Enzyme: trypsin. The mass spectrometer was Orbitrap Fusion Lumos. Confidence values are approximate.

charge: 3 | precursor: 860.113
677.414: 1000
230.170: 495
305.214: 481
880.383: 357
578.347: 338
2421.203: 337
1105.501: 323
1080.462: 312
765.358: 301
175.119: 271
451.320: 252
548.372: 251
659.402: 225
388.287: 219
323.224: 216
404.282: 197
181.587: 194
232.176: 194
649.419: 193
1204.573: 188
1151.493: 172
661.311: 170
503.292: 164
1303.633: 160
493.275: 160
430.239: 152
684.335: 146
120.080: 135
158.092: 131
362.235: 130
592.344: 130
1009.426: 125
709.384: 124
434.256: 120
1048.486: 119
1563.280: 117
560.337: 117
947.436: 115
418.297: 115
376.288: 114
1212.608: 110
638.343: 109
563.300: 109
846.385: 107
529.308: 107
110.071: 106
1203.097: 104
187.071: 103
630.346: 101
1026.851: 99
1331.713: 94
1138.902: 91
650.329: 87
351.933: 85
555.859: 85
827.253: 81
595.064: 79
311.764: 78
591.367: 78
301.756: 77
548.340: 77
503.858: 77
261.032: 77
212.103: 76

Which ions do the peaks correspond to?
175.119: y(1) +R | 430.239: y(4) +PSA | 661.311: y(6) +C[Carbamidomethyl]A | 846.385: y(8) +NA | 947.436: y(9) +T | 1048.486: y(10) +T | 1105.501: y(11) +G | 1204.573: y(12) +V | 1303.633: y(13) +V | 404.282: b(1) +[TMTpro]-V | 578.347: b(3) +SS | 677.414: b(4) +V | 158.092: y(1)-NH3 | 560.337: b(3)-H2O | 659.402: b(4)-H2O | 376.288: a(1) | 649.419: a(4) | 305.214: intact tag

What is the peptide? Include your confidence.
- [TMTpro]-VSSVPSNSNVVVGTTNAC[Carbamidomethyl]APSAR, probability 99%

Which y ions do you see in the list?
y1, y4, y6, y8, y9, y10, y11, y12 and y13.

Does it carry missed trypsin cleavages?
No, none.

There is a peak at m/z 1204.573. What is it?
mz=1204.573; ion=y(12); description=the last 12 residues (VGTTNACAPSAR), charge 1+